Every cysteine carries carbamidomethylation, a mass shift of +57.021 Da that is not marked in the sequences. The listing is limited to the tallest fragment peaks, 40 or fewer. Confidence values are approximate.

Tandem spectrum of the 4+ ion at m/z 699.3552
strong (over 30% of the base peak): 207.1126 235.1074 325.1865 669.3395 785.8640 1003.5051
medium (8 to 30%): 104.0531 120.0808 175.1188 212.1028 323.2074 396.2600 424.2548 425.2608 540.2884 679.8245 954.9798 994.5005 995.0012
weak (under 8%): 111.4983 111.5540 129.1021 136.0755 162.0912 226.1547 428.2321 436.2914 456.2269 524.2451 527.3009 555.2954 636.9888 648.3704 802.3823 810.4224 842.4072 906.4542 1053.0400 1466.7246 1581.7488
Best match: SFMPNLVPPKIPDGERVDFDDIHR
Match confidence: secure
Other possibilities: none close
Monoisotopic mass: 2793.3908 Da | Error: +0.3 ppm | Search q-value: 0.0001 | Protein match: Troponin T, cardiac muscle (TNNT2, P45379) | Protein positions: 79-102 | Taxon: Homo sapiens
Labelled peaks:
104.05: imm. M
120.08: imm. F
175.12: y1
207.11: a2
212.10: internal PN
226.15: internal PK
235.11: b2
323.21: internal PPK
325.19: internal PNL
424.25: internal PNLV
425.26: y3
436.29: internal PPKI
456.23: internal MPNL
524.25: y13^3
540.29: y4
636.99: y16^3
648.37: internal PPKIPD
669.34: y17^3
679.82: y11^2
785.86: y13^2
802.38: y6
810.42: y21^3
842.41: y14^2
906.45: y15^2
954.98: y16^2
994.50: y17-H2O^2
995.00: y17-NH3^2
1003.51: y17^2
1053.04: y18^2

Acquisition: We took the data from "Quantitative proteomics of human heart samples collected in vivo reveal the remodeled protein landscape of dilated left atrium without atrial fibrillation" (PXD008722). Biological source: Homo sapiens. Proteins were subjected to digestion with trypsin. Instrument: Q Exactive, HCD.